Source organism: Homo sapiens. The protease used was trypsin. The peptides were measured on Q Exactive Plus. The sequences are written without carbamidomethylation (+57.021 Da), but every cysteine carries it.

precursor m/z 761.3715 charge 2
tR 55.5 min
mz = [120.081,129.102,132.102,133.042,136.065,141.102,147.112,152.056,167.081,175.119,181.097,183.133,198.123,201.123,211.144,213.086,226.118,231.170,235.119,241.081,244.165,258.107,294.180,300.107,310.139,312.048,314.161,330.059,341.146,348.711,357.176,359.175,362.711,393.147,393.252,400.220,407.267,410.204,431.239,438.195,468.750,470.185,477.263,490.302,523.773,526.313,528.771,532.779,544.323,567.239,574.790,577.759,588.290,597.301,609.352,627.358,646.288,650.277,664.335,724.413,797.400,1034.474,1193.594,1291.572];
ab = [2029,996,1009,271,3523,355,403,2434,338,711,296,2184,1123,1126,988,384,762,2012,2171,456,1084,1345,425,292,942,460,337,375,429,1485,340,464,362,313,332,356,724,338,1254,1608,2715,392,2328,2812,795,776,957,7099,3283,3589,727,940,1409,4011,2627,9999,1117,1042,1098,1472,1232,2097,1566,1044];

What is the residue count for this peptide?
13 residues.

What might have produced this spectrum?
HPPVLT(+79.97)PPDQEVI [0.99]

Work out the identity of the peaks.
ion	m/z
b6-H3PO4	627.358
b10-H3PO4++	532.779
b11-H3PO4++	597.301
int PPDQE	567.239
b5	544.323
b9-H3PO4++	468.750
b2	235.119
b9	1034.474
y2	231.170
int PPDQ	438.195
b11-H3PO4	1193.594
b7-H3PO4	724.413
int QE	258.107
b4	431.239
y7	797.400
b11++	646.288
b11	1291.572
y1	132.102
int PPD	310.139
b5-H2O	526.313
int PPVL	407.267
int PDQ	341.146
int PPV	294.180
int PDQE	470.185
int PD	213.086
b7-H3PO4++	362.711
int QEV	357.176
b3-H2O	314.161

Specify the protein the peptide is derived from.
Isoform Beta-II of Protein kinase C beta type (PRKCB, P05771-2), residues 636 to 648.